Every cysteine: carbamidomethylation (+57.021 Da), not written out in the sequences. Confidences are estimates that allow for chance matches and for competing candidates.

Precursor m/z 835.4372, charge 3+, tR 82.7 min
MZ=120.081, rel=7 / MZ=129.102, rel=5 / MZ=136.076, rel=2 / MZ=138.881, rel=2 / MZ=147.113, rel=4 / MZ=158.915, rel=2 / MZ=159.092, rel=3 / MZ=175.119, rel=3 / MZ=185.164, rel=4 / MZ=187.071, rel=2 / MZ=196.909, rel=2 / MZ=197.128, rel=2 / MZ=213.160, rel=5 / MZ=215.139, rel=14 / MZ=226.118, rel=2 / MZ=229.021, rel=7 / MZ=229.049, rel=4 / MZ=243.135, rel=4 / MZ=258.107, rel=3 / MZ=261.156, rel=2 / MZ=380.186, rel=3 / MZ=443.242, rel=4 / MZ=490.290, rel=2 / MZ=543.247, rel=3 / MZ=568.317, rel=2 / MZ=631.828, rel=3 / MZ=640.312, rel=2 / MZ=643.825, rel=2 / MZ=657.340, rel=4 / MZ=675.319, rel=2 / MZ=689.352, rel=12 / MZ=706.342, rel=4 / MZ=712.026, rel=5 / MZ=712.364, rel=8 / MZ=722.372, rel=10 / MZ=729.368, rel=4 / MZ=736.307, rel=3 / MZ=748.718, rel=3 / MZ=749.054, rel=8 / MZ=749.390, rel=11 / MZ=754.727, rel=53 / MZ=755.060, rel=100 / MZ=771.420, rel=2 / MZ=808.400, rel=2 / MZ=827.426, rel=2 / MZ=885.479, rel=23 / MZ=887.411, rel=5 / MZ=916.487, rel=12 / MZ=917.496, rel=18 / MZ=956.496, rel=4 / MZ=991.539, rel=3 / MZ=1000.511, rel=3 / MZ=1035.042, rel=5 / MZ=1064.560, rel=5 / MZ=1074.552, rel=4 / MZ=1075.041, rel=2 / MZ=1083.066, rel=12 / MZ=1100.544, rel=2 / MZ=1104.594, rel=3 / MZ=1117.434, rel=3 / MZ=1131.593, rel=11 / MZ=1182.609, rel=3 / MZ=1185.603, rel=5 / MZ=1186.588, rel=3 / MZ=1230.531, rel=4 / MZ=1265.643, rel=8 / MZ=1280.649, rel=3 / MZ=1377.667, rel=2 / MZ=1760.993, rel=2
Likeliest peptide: ELPPGVEELLNKGQDPLADRGEK (confidence 0.90)
Molecular formula: C108H178N30O38 | Calculated monoisotopic mass: 2503.2918 Da | Explained intensity: 53% | Bonds covered: 8 of 22 | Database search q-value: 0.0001 | Organism: Homo sapiens | Stretches of unproven order: E1-L2, P4-V6, E8-N11, K12-Q14, P16-E22
Ion assignments:
* 129.102 = y1-H2O
* 147.113 = y1
* 215.139 = a2
* 243.135 = b2
* 443.242 = y8 2+
* 657.340 = y12 2+
* 722.372 = b7
* 754.727 = y21 3+
* 755.060 = y21 3+ 13C
* 885.479 = y8
* 956.496 = y17 2+
* 1000.511 = y9
* 1074.552 = y20-NH3 2+
* 1083.066 = y20 2+
* 1131.593 = y21 2+

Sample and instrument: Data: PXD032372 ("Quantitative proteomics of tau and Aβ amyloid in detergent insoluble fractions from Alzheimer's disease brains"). The sample was obtained from Homo sapiens. Conditions of this sample: material: frontal cortex; clinical group: Alzheimer's disease. The enzyme used for digestion was trypsin. Fragmentation by HCD; spectra measured on Orbitrap Eclipse.